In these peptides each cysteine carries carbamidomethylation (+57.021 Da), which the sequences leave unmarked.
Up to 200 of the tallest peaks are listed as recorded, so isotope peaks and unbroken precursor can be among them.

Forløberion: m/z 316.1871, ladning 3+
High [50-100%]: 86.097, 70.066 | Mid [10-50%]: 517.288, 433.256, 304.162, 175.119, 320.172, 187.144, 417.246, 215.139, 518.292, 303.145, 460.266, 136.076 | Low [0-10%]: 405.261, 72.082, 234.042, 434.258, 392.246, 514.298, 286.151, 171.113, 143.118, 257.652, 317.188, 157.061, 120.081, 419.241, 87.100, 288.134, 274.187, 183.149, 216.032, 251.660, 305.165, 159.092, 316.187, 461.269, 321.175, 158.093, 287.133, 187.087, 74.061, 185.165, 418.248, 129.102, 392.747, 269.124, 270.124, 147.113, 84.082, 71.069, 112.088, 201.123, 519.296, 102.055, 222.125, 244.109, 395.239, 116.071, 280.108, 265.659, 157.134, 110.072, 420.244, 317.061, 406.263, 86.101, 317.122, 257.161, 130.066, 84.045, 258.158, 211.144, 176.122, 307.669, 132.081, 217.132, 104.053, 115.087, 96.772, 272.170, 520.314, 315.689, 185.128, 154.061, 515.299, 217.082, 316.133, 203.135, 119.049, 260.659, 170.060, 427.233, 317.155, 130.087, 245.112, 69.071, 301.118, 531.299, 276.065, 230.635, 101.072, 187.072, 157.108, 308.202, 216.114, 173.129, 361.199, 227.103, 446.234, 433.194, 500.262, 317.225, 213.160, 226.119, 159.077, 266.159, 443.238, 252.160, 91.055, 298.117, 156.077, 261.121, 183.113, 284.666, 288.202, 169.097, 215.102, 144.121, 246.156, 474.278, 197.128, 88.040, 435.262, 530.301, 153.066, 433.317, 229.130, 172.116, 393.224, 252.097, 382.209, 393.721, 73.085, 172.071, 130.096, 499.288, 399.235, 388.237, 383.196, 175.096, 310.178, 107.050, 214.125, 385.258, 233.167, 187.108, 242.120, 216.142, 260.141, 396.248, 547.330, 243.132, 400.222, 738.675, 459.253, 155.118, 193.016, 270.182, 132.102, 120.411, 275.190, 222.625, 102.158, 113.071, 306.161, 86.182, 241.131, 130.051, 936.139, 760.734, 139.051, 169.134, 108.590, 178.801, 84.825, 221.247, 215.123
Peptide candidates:
1. YRLPIER - almost certain
Mods: none
Molecular formula: C43H71N13O11
Monoisotopic mass: 945.5396 Da
Intensity explained: 61%
Bond coverage: 6 of 6
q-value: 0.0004
Observed mass: 945.539 Da
Ion assignments: 70.066 imm. P, 71.069 imm. P M+1, 84.045 imm. E-H2O, 86.097 imm. L/I, 87.100 imm. L/I M+1, 102.055 imm. E, 112.088 imm. R-NH3, 136.076 imm. Y, 157.108 y1-H2O, 158.093 y1-NH3, 175.119 y1, 176.122 y1 M+1, 183.149 LP-CO internal, 211.144 LP internal, 215.139 IE-CO internal, 216.142 IE-CO internal M+1, 217.132 b3^2+, 243.132 IE internal, 257.652 y4^2+, 265.659 b4^2+, 266.159 b4^2+ M+1, 286.151 y2-H2O, 287.133 y2-NH3, 303.145 b2-NH3, 304.162 y2, 305.165 y2 M+1, 316.187 parent^3+, 320.172 b2, 321.175 b2 M+1, 392.246 y6^2+, 392.747 y6^2+ M+1, 399.235 y3-H2O, 400.222 y3-NH3, 405.261 a3, 406.263 a3 M+1, 417.246 y3, 418.248 y3 M+1, 433.256 b3, 434.258 b3 M+1, 435.262 b3 M+2, 514.298 y4, 515.299 y4 M+1

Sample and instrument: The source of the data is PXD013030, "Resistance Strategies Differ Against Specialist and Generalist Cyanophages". Conditions of this sample: organism: Synechococcus; treatment: cyanophage infection. Digestion was done with trypsin. The peptide ions were fragmented by HCD; the mass spectrometer was Q Exactive.